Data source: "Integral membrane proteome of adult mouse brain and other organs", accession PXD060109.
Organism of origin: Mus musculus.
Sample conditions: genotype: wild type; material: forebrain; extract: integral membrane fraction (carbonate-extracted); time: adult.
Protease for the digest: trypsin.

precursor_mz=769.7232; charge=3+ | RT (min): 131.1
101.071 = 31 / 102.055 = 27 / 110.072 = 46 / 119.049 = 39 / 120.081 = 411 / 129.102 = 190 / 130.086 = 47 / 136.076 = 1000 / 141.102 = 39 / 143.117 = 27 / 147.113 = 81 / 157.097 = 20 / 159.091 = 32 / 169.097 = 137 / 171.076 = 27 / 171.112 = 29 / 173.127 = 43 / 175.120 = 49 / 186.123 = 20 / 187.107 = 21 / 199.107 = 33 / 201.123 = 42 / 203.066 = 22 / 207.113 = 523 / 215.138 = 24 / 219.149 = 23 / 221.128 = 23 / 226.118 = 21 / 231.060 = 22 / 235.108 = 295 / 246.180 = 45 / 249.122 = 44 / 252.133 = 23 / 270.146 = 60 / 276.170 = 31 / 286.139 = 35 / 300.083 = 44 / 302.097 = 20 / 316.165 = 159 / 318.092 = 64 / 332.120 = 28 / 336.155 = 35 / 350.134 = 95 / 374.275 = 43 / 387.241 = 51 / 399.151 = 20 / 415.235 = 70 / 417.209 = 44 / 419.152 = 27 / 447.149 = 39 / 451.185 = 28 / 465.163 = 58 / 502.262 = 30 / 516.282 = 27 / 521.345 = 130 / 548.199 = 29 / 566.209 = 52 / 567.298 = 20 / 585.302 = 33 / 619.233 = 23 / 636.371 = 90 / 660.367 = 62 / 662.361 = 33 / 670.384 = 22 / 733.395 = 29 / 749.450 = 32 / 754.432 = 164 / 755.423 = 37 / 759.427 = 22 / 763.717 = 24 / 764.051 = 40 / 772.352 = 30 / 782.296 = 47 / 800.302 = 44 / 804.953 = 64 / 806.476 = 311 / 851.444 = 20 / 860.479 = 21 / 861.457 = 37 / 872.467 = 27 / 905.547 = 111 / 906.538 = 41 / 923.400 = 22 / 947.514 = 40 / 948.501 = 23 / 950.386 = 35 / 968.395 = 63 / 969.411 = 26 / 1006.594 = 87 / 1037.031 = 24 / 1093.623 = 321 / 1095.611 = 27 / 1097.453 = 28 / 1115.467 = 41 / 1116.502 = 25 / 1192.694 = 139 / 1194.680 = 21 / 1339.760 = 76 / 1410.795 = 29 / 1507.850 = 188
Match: YADDSFTPAFVSTVGIDFKVK 99%
Mods: none | Elemental formula: C108H159N23O33 | Monoisotopic mass: 2306.1471 Da | Precursor mass error: +0.3 ppm | Bonds covered: 18 of 20 | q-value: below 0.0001 | Neutral mass: 2306.148 Da | Order taken from the database: Y1-A2, S5-F6
Annotated peaks: y1 = 147.113; y2 = 246.180; y3 = 374.275; y4 = 521.345; y5 = 636.371; y6 = 749.450; y7 = 806.476; y8 = 905.547; y9 = 1006.594; y10 = 1093.623; y11 = 1192.694; y12 = 1339.760; y12^2 = 670.384; y13 = 1410.795; y14 = 1507.850; y14^2 = 754.432; y15^2 = 804.953; y19^2 = 1037.031; b2 = 235.108; b3 = 350.134; b4 = 465.163; b7 = 800.302; b9 = 968.395; b10 = 1115.467; y1-H2O = 129.102; y1-NH3 = 130.086; b3-H2O = 332.120; b4-H2O = 447.149; b7-H2O = 782.296; b9-H2O = 950.386; b10-H2O = 1097.453; a2 = 207.113; prec-H2O^3 = 763.717; prec-NH3^3 = 764.051; internal PA-CO = 141.102; internal GI-CO = 143.117; internal VG = 157.097; internal PA = 169.097; internal GI = 171.112; internal TV-CO = 173.127; internal VS = 187.107; internal TP = 199.107; internal TV = 201.123; internal DS = 203.066; internal FT-CO = 221.128; internal DD = 231.060; internal FT = 249.122; internal TPA-H2O = 252.133; internal TPA = 270.146; internal FK = 276.170; internal GID = 286.139; internal DDS-H2O = 300.083; internal ADD = 302.097; internal PAF = 316.165; internal DDS = 318.092; internal SFT = 336.155; internal PAFV = 415.235; internal DSFT = 451.185; internal PAFVS = 502.262; imm(F) = 120.081; imm(Y) = 136.076